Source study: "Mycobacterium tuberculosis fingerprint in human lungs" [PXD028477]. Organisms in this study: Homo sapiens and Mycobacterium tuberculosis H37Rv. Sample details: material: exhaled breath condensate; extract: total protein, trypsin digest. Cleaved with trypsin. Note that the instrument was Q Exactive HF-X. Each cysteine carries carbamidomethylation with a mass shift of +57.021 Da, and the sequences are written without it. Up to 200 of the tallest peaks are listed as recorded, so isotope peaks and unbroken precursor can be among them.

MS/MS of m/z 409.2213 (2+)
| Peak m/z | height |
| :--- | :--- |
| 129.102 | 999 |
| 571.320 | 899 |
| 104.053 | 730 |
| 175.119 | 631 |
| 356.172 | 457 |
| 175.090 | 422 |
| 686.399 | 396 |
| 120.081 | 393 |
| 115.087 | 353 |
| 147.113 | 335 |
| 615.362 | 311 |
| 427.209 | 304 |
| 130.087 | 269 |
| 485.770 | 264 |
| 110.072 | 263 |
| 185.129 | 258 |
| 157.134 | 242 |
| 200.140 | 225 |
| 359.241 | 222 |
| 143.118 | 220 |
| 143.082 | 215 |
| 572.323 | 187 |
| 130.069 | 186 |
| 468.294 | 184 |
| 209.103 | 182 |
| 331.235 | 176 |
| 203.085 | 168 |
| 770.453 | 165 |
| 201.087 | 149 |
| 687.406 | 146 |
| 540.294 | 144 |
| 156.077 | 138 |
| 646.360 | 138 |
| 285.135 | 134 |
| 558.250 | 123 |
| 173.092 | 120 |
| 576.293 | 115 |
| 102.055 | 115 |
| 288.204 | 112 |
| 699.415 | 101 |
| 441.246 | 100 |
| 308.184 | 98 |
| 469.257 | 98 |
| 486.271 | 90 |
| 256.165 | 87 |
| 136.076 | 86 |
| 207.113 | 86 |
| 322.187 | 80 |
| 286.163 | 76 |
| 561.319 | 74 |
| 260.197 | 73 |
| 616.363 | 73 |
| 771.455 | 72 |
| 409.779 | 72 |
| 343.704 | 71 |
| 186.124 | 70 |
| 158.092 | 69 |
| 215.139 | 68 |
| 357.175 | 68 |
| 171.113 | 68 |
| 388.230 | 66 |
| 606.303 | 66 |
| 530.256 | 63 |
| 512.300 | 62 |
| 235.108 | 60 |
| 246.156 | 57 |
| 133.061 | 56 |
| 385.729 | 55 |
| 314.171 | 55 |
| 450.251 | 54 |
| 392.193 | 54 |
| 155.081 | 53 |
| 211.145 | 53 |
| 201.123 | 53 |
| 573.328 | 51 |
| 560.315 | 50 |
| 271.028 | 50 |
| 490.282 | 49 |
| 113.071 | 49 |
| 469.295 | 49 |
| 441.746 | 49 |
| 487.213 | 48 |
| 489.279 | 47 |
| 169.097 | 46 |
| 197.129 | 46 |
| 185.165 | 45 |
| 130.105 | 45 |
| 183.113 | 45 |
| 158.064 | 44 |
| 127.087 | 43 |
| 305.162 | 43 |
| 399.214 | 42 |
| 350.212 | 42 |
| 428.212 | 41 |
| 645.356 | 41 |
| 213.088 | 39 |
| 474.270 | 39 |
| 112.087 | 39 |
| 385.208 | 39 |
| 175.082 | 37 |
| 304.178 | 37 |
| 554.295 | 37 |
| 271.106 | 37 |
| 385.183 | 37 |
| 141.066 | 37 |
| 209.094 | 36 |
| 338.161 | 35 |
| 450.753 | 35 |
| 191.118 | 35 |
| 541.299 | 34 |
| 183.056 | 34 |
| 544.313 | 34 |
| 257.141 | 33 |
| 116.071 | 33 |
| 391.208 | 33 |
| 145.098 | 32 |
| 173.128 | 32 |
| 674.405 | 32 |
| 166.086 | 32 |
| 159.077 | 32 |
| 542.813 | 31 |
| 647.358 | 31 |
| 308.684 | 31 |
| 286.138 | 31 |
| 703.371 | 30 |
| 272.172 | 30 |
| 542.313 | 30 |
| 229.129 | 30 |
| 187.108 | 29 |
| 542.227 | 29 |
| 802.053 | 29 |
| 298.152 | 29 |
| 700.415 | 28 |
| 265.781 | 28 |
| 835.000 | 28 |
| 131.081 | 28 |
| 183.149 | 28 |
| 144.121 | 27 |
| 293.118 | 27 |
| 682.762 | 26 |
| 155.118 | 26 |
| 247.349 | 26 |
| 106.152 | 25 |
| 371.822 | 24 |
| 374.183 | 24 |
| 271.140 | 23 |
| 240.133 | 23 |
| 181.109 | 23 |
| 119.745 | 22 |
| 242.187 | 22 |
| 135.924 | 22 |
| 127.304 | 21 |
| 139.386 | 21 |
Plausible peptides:
- MAFHAIK 0.99
PTMs: none
Molecular formula: C38H60N10O8S
Mass error: -4.4 ppm
Matched intensity: 40%
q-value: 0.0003
Source protein: Probable beta-ketoacyl CoA thiolase FadA3 (fadA3, O53422)
Measured neutral mass: 816.428 Da
Order not fixed by the main ion series: none
Peaks accounted for: y1 at 147.113; y2 at 260.197; y3 at 331.235; y4 at 468.294; y5 at 615.362; y5(2+) at 308.184; y6 at 686.399; y6(2+) at 343.704; b2 at 203.085; b4 at 487.213; b5 at 558.250; y1-H2O at 129.102; y1-NH3 at 130.087; y2-H2O at 242.187; b4-H2O(2+) at 235.108; a2 at 175.090; a5 at 530.256; int. HAI at 322.187; int. AFH at 356.172; int. AFHA at 427.209; int. FHAI at 469.257; M immonium at 104.053; H immonium at 110.072; F immonium at 120.081; y1-H2O M+1 at 130.105; y5(2+) M+1 at 308.684; int. AFH M+1 at 357.175; int. AFHA M+1 at 428.212; y4 M+1 at 469.295; y5 M+1 at 616.363; y6 M+1 at 687.406
Probable second peptide in the scan: AALAEAKPDIAR (3+, m/z 409.24): b2 at 143.082; y1 at 175.119; y2 at 246.156; b3 at 256.165; y3 at 359.241; y4 at 474.270; y5 at 571.320; y6 at 699.415; y7 at 770.453